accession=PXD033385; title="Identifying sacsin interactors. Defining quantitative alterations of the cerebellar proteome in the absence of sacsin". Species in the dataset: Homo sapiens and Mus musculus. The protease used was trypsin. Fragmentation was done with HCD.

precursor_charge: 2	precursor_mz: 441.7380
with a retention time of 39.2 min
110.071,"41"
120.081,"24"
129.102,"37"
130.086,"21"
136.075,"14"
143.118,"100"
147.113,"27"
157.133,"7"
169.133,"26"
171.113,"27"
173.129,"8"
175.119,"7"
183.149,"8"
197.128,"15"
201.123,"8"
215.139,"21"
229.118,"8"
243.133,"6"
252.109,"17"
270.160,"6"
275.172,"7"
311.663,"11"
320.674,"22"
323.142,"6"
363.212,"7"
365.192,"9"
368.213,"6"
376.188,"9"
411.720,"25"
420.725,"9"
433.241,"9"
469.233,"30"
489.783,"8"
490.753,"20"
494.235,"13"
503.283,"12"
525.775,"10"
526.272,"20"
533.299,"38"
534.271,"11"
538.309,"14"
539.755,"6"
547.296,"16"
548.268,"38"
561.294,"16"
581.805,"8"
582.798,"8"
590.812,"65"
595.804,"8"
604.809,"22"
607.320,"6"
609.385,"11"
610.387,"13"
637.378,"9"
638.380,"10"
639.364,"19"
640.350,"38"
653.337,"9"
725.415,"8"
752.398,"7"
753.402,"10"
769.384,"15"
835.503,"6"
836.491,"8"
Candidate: LEHNLEK
How sure: very strong
Mods: none
Formula: C38H63N11O13
Explained intensity: 22%
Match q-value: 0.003
Protein's organism: Mus musculus
Observed mass: 881.461 Da
Termini: one end was not made by the enzyme
Residues the ladder does not order: none
Annotated peaks: 110.071 (immonium H), 129.102 (y1-18), 130.086 (y1-17), 147.113 (y1), 215.139 (a2), 243.133 (b2), 320.674 (y5^2+), 365.192 (int(HNL)), 376.188 (y6-18^2+), 494.235 (b4), 503.283 (y4), 607.320 (b5), 769.384 (y6)